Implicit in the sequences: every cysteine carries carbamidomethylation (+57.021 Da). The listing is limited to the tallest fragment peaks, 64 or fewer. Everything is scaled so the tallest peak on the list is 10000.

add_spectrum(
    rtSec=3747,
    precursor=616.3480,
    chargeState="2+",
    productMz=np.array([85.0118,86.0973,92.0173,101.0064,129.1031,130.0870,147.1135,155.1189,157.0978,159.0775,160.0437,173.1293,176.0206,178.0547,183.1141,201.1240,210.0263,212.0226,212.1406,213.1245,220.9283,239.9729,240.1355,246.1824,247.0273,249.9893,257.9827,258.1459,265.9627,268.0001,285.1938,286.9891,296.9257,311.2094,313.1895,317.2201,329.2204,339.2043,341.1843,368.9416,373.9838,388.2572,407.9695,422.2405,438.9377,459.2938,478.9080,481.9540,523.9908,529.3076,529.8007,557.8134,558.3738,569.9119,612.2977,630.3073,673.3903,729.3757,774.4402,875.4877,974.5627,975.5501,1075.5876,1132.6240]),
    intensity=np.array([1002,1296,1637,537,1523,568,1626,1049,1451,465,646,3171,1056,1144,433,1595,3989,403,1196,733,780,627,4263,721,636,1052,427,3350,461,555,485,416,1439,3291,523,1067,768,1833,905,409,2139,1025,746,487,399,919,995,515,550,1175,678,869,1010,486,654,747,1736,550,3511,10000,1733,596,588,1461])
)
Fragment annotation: 147.1135 = y1, 246.1824 = y2, 317.2201 = y3, 388.2572 = y4, 459.2938 = y5, 673.3903 = y7, 774.4402 = y8, 875.4877 = y9, 974.5627 = y10, 1132.6240 = y12, 157.0978 = b2, 258.1459 = b3, 130.0870 = y1-NH3, 557.8134 = y12-H2O^2, 240.1355 = b3-H2O, 339.2043 = b4-H2O, 129.1031 = a2, 159.0775 = int. GT, 173.1293 = int. TV-CO, 183.1141 = int. TV-H2O, 201.1240 = int. TV, 313.1895 = int. VAAA
Rank 1: VGTVTTDVAAAVK
ID confidence: confident
Mods: none
Molecular formula: C53H94N14O19
Error: -0.4 ppm
Share of listed intensity explained: 53%
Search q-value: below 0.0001

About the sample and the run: Proteins were digested with trypsin. Measured on Q Exactive.